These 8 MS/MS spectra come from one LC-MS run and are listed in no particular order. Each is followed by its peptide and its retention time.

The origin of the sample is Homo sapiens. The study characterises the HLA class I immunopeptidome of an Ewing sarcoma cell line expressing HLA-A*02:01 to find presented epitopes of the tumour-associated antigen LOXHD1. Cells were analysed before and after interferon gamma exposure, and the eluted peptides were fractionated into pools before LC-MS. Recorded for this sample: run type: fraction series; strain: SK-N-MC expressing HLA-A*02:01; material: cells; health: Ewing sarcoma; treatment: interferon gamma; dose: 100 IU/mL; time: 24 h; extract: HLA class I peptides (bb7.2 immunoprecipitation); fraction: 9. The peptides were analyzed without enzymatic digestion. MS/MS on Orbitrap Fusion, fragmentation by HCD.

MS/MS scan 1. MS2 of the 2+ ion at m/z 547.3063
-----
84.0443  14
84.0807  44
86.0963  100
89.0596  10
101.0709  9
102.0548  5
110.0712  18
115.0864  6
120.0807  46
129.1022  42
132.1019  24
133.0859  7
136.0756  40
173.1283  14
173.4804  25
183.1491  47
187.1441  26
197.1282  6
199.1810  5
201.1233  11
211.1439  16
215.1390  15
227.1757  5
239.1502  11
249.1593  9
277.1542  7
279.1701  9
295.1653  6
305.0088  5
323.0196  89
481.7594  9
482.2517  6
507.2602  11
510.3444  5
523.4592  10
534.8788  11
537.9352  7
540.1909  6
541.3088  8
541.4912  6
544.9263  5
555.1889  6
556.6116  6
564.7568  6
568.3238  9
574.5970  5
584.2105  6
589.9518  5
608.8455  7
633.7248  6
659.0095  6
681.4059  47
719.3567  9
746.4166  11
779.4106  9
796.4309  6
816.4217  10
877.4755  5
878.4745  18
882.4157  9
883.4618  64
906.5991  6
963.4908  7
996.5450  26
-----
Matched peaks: 86.0963 -> Imm-L/I; 120.0807 -> Imm-F; 132.1019 -> y1; 183.1491 -> a2; 211.1439 -> b2; 279.1701 -> y2; 481.7594 -> b8 2+; 681.4059 -> y5; 779.4106 -> y6-NH3; 796.4309 -> y6; 883.4618 -> y7; 996.5450 -> y8
Rank 1: PLSDVRFFL (99%)
tR = 92.2 min

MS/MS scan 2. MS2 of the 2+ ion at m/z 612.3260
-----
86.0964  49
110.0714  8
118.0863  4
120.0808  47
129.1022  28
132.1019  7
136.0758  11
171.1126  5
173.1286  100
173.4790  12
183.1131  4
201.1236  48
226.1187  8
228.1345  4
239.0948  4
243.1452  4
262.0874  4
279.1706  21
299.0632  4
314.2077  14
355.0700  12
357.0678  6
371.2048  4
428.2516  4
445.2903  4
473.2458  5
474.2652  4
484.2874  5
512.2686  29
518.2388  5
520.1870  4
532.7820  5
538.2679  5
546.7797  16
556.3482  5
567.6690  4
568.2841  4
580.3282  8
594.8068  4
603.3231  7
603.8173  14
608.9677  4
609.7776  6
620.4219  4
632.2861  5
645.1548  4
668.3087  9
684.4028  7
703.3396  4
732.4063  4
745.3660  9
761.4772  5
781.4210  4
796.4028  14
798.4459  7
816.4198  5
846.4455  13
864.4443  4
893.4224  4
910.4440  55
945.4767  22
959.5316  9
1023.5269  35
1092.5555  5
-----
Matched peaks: 86.0964 -> Imm-L/I; 120.0808 -> Imm-F; 132.1019 -> y1; 173.1286 -> a2; 183.1131 -> b2-H2O; 201.1236 -> b2; 228.1345 -> int LN; 243.1452 -> int NK; 262.0874 -> int GGM[Oxidation]; 279.1706 -> y2; 314.2077 -> b3; 371.2048 -> int NKQ; 428.2516 -> b4; 473.2458 -> b9 2+; 484.2874 -> int LNKQ; 512.2686 -> y9 2+; 538.2679 -> b10-NH3 2+; 546.7797 -> b10 2+; 556.3482 -> b5; 580.3282 -> precursor-CH4SO 2+; 603.3231 -> precursor-H2O 2+; 603.8173 -> precursor-NH3 2+; 668.3087 -> y6; 684.4028 -> b6; 732.4063 -> y7-CH4SO; 781.4210 -> b8-NH3; 796.4028 -> y7; 798.4459 -> b8; 846.4455 -> y8-CH4SO; 893.4224 -> y8-NH3; 910.4440 -> y8; 945.4767 -> b9; 959.5316 -> y9-CH4SO; 1023.5269 -> y9; 1092.5555 -> b10
Rank 1: SLLNKQGGM[Oxidation]FL (99%)
tR = 65.7 min

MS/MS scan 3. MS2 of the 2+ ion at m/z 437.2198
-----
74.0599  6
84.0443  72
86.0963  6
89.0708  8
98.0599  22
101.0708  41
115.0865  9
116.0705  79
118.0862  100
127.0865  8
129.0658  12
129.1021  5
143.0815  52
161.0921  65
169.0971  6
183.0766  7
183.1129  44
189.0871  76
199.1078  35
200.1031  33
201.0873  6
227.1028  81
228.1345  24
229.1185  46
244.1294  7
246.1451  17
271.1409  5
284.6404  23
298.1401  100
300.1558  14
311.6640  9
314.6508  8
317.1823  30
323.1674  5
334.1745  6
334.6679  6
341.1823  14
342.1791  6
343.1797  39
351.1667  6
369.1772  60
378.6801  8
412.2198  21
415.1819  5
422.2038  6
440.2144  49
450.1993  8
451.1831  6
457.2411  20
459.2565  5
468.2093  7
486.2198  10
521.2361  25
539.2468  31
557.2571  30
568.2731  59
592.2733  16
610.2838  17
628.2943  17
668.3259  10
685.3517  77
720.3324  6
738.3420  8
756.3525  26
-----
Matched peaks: 74.0599 -> Imm-T; 84.0443 -> Imm-E-H2O; 101.0708 -> Imm-Q; 118.0862 -> y1; 161.0921 -> a2; 189.0871 -> b2; 228.1345 -> y2-H2O; 229.1185 -> y2-NH3; 246.1451 -> y2; 271.1409 -> int AAQ; 298.1401 -> int PEA; 300.1558 -> y3-NH3; 317.1823 -> y3; 342.1791 -> int AAAQ; 369.1772 -> int PEAA; 415.1819 -> b4; 440.2144 -> int PEAAA; 459.2565 -> y5; 468.2093 -> b5-H2O; 486.2198 -> b5; 539.2468 -> b6-H2O; 557.2571 -> b6; 568.2731 -> int PEAAAQ; 610.2838 -> b7-H2O; 628.2943 -> b7; 668.3259 -> y7-NH3; 685.3517 -> y7; 738.3420 -> b8-H2O; 756.3525 -> b8
Rank 1: STPEAAAQV (99%)
tR = 35.0 min

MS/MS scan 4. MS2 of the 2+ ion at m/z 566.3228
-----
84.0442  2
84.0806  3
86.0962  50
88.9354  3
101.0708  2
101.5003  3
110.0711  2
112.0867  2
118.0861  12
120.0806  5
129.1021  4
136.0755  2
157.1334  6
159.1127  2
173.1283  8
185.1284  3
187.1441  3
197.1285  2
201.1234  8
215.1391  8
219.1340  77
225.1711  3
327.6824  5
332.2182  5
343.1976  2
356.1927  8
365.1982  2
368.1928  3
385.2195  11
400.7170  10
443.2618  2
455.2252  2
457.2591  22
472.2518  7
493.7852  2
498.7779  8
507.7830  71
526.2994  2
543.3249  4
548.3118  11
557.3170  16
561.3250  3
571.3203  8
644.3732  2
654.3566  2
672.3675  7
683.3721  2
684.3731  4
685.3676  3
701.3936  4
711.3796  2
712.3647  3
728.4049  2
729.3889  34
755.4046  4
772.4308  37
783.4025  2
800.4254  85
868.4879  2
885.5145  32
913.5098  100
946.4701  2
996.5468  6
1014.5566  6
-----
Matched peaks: 86.0962 -> Imm-L/I; 112.0867 -> Imm-R-NH3; 118.0861 -> y1; 157.1334 -> int AI-CO; 185.1284 -> int AI; 187.1441 -> int IT-CO; 197.1285 -> int IT-H2O; 201.1234 -> y2-H2O; 215.1391 -> int IT; 219.1340 -> y2; 327.6824 -> b6-H2O 2+; 332.2182 -> y3; 343.1976 -> int TGAI; 356.1927 -> b7-H2O 2+; 365.1982 -> b7 2+; 368.1928 -> b3-NH3; 385.2195 -> b3; 400.7170 -> b8 2+; 455.2252 -> b4-NH3; 457.2591 -> b9 2+; 472.2518 -> b4; 498.7779 -> b10-H2O 2+; 507.7830 -> b10 2+; 543.3249 -> a5; 557.3170 -> precursor-H2O 2+; 561.3250 -> y6; 571.3203 -> b5; 644.3732 -> a6; 654.3566 -> b6-H2O; 672.3675 -> b6; 701.3936 -> a7; 711.3796 -> b7-H2O; 712.3647 -> b7-NH3; 729.3889 -> b7; 772.4308 -> a8; 783.4025 -> b8-NH3; 800.4254 -> b8; 885.5145 -> a9; 913.5098 -> b9; 996.5468 -> b10-H2O; 1014.5566 -> b10
Rank 1: RIDSVTGAITV (99%)
tR = 60.6 min

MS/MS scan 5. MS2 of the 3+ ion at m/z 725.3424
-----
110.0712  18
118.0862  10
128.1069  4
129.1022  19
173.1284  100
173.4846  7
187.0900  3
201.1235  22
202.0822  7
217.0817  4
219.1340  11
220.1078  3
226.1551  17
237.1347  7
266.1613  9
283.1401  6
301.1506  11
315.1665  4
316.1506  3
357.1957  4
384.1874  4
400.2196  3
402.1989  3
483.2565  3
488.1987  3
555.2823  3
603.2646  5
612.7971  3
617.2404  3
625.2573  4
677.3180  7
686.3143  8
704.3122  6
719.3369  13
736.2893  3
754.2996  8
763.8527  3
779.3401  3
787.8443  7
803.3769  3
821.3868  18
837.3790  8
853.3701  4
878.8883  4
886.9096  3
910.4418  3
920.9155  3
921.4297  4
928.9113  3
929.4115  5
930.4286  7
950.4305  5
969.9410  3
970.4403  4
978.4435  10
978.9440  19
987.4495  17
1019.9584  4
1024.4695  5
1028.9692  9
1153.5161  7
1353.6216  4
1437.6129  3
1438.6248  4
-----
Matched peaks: 110.0712 -> Imm-H; 118.0862 -> y1; 173.1284 -> a2; 201.1235 -> b2; 202.0822 -> int NS; 217.0817 -> int DT; 219.1340 -> y2; 226.1551 -> int PK; 237.1347 -> int VH; 266.1613 -> int HK; 283.1401 -> int NSV-H2O; 301.1506 -> int NSV; 315.1665 -> b3; 316.1506 -> y3-H2O; 357.1957 -> int PKM; 384.1874 -> b4-H2O; 400.2196 -> int NSVV; 402.1989 -> b4; 483.2565 -> b5-H2O; 488.1987 -> int KEDD; 555.2823 -> b10 2+; 603.2646 -> int PKMMD; 612.7971 -> b11 2+; 677.3180 -> b12 2+; 704.3122 -> int PKMMDT; 719.3369 -> precursor-H2O 3+; 787.8443 -> y13 2+; 803.3769 -> y7-H2O; 821.3868 -> y7; 837.3790 -> y14 2+; 886.9096 -> y15 2+; 921.4297 -> y16-H2O 2+; 930.4286 -> y16 2+; 950.4305 -> y8; 978.4435 -> b17 2+; 978.9440 -> y17-NH3 2+; 987.4495 -> y17 2+; 1019.9584 -> b18-H2O 2+; 1028.9692 -> b18 2+; 1353.6216 -> b12; 1437.6129 -> y12; 1438.6248 -> y12 iso1
Rank 1: SLNSVVHKEDDEPKMMDTV (99%)
tR = 49.9 min

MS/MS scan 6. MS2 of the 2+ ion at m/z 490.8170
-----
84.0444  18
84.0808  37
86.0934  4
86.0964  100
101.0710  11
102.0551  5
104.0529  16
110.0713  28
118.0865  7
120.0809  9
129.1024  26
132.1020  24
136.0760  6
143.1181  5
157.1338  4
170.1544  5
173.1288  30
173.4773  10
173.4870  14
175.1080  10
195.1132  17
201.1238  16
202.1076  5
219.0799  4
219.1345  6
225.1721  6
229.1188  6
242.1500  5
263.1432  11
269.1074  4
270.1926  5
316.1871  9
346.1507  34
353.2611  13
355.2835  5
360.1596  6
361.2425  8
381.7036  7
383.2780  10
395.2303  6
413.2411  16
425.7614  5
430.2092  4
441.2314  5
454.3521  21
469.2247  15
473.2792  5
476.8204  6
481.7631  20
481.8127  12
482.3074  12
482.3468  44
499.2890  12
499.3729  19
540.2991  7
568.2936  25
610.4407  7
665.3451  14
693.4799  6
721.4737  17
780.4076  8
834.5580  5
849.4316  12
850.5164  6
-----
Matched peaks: 86.0964 -> Imm-L/I; 118.0865 -> y1; 175.1080 -> y2; 270.1926 -> b2; 355.2835 -> a3; 383.2780 -> b3; 454.3521 -> a4; 481.8127 -> precursor-H2O 2+; 482.3074 -> precursor-NH3 2+; 482.3468 -> b4; 499.2890 -> y5
Rank 1: RLIVLPNGV (95%)
tR = 64.6 min

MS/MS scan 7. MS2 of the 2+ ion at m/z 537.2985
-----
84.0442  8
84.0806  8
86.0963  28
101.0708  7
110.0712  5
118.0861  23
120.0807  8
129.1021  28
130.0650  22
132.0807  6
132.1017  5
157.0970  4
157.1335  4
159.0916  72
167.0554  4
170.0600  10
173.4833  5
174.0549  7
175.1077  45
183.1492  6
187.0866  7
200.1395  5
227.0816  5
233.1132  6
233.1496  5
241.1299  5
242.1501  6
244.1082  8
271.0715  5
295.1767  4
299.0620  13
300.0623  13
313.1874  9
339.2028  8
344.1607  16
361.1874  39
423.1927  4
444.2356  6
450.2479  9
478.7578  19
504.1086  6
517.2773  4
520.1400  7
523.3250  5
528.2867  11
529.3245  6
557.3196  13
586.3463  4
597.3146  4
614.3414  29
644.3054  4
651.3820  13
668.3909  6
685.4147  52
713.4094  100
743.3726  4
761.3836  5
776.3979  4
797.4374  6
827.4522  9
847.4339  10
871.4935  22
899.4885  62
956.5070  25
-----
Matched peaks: 86.0963 -> Imm-L/I; 118.0861 -> y1; 157.0970 -> y2-H2O; 159.0916 -> Imm-W; 175.1077 -> y2; 241.1299 -> b2-NH3; 244.1082 -> int WG; 361.1874 -> y3; 444.2356 -> b3; 450.2479 -> b7 2+; 478.7578 -> b8 2+; 517.2773 -> y5; 529.3245 -> a4; 557.3196 -> b4; 586.3463 -> a5; 597.3146 -> b5-NH3; 614.3414 -> b5; 685.4147 -> a6; 713.4094 -> b6; 871.4935 -> a7; 899.4885 -> b7; 956.5070 -> b8
Rank 1: RTWLGVWGV (99%)
tR = 91.3 min

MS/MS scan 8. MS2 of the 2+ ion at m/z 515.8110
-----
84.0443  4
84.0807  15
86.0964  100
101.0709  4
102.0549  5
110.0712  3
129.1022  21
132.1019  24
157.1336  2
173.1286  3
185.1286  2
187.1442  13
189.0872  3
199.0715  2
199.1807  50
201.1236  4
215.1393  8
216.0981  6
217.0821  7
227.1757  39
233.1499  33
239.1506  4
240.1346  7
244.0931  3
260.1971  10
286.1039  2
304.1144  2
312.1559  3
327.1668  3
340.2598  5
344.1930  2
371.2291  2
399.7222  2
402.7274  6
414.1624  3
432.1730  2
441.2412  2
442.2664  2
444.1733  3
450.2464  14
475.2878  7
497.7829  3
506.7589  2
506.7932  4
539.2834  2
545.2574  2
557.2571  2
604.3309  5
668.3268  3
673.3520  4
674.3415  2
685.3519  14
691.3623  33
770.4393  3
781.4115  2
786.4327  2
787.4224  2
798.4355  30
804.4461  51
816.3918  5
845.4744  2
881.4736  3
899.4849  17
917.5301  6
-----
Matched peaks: 84.0443 -> Imm-E-H2O; 84.0807 -> Imm-K-NH3; 86.0964 -> Imm-L/I; 101.0709 -> Imm-Q; 102.0549 -> Imm-E; 132.1019 -> y1; 173.1286 -> int IS-CO; 189.0872 -> int SE-CO; 199.0715 -> int SE-H2O; 199.1807 -> a2; 201.1236 -> int IS; 216.0981 -> int SQ; 217.0821 -> int SE; 227.1757 -> b2; 260.1971 -> y2; 286.1039 -> int SES-H2O; 304.1144 -> int SES; 340.2598 -> b3; 344.1930 -> int SQK; 371.2291 -> y3-NH3; 402.7274 -> y7 2+; 432.1730 -> int SESQ; 475.2878 -> y4; 604.3309 -> y5; 673.3520 -> y6-H2O; 674.3415 -> y6-NH3; 691.3623 -> y6; 786.4327 -> y7-H2O; 787.4224 -> y7-NH3; 804.4461 -> y7; 917.5301 -> y8
Rank 1: LLISESQKL (99%)
tR = 54.7 min